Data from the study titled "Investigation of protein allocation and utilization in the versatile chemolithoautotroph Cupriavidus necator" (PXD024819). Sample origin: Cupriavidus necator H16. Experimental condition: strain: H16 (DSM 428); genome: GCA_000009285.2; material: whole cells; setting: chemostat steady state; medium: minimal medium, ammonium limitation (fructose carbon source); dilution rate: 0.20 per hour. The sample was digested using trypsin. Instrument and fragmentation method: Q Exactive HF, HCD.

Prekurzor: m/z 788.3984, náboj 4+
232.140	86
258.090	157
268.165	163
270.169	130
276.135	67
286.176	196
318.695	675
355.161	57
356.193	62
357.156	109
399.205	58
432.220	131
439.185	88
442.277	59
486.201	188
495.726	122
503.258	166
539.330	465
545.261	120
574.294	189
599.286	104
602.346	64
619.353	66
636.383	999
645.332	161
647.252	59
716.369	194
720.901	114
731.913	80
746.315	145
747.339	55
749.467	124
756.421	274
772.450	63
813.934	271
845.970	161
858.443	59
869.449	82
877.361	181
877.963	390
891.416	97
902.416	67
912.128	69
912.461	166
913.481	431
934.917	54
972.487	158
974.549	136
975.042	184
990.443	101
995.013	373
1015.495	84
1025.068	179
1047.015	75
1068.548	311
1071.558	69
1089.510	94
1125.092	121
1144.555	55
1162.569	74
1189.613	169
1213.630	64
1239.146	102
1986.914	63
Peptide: VVSMPC[Carbamidomethyl]VELFYAQDAAYRDSVLPPGLPR
ID confidence: 0.99
Modifications: carbamidomethylation on C6; Formula: C142H220N36O41S2; Error: -1.1 ppm; Precursor neutral mass: 3149.564 Da; Stretches of unproven order: V1-S3, P5-C6, A16-V21, G25-R28
Annotated peaks: 258.090 is internal PC[Carbamidomethyl], 268.165 is b3-H2O, 270.169 is y5++, 286.176 is b3, 318.695 is y6++, 357.156 is internal PC[Carbamidomethyl]V, 399.205 is b4-H2O, 442.277 is y4, 486.201 is internal PC[Carbamidomethyl]VE, 539.330 is y5, 599.286 is internal PC[Carbamidomethyl]VEL, 619.353 is y6-NH3, 636.383 is y6, 720.901 is y13++, 749.467 is y7, 756.421 is y14++, 813.934 is y15++, 869.449 is y16-NH3++, 877.963 is y16++, 902.416 is b8, 912.128 is y24+++, 912.461 is y24+++ iso1, 913.481 is y17++, 995.013 is y18++, 1015.495 is b9, 1068.548 is y19++, 1125.092 is y20++, 1144.555 is b10-H2O, 1162.569 is b10, 1189.613 is y21++, 1239.146 is y22++